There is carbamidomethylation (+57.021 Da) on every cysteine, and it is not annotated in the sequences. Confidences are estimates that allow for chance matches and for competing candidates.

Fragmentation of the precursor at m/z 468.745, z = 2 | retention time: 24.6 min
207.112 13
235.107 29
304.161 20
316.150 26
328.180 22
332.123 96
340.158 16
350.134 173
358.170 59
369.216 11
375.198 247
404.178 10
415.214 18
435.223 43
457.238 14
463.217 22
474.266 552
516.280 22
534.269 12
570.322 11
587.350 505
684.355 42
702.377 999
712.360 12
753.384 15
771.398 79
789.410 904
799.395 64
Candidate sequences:
#1 FSDLVAER 99%
Chemical formula: C41H65N11O14
Calculated mass: 935.4712 Da
Matched intensity: 94%
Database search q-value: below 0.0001
Fragment ions:
ion	m/z
y6	702.38
y7	789.41
y4	474.27
y5	587.35
y3	375.20
b3	350.13
b3-H2O	332.12
y7-H2O	771.40
y3-NH3	358.17
a4	435.22
b2	235.11
int. SDL	316.15
b4	463.22
y2	304.16
y4-NH3	457.24
a2	207.11
y5-NH3	570.32

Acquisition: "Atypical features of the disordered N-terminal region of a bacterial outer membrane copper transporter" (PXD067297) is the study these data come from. Taxonomy: Caulobacter vibrioides NA1000. The sample: strain: NA1000; medium: PYE. Cleaved with trypsin. Instrument | timsTOF Pro.